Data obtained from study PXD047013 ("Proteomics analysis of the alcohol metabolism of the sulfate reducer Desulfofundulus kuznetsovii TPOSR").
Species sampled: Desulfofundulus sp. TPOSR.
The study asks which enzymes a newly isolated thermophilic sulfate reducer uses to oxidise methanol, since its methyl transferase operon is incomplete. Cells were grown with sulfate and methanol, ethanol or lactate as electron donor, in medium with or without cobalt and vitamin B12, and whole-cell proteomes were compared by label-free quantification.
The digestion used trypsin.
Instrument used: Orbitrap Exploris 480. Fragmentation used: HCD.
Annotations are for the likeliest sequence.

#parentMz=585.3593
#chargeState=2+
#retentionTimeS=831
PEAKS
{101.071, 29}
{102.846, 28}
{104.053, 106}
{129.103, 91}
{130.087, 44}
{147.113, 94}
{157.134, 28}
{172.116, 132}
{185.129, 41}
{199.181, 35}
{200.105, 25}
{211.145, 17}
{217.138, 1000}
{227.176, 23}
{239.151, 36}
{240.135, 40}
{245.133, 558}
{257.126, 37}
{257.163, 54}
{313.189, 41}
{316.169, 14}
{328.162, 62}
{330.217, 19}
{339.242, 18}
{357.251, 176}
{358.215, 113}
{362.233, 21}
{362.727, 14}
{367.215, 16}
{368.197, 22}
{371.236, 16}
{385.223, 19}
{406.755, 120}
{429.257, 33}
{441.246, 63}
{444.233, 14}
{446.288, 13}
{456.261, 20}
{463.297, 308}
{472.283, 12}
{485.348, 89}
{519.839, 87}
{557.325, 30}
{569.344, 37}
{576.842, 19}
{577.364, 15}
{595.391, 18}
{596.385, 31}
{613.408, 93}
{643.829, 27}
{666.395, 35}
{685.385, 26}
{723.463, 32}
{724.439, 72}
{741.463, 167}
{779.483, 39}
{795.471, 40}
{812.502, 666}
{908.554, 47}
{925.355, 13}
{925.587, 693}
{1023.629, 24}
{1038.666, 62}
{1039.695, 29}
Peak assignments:
a2: 217.138
y8: 925.587
y7: 812.502
b2: 245.133
y8++: 463.297
y3: 357.251
y6: 741.463
y7++: 406.755
b3: 358.215
M immonium: 104.053
y1: 147.113
y5: 613.408
y1-H2O: 129.103
y4: 485.348
y9++: 519.839
y6-NH3: 724.439
int(IAQQ): 441.246
y9: 1038.666
int(AQQ): 328.162
int(QK): 257.163
y8-NH3: 908.554
y1-NH3: 130.087
int(IAQ): 313.189
int(IA): 185.129
y7-NH3: 795.471
int(QQ): 257.126
int(II-CO): 199.181
b4: 429.257
y5-NH3: 596.385
Q immonium: 101.071
int(IA-CO): 157.134
int(AQ): 200.105
int(II): 227.176
int(AQQK): 456.261
int(QQK): 385.223
parent-NH3++: 576.842
y3-H2O: 339.242
int(PI): 211.145
y6++: 371.236
ID: MIIAQQKPIK 99%
Mods: none
Chemical formula: C53H96N14O13S
Error: +3.3 ppm
Share of listed intensity explained: 88%
Backbone bonds with an ion: 8 of 9
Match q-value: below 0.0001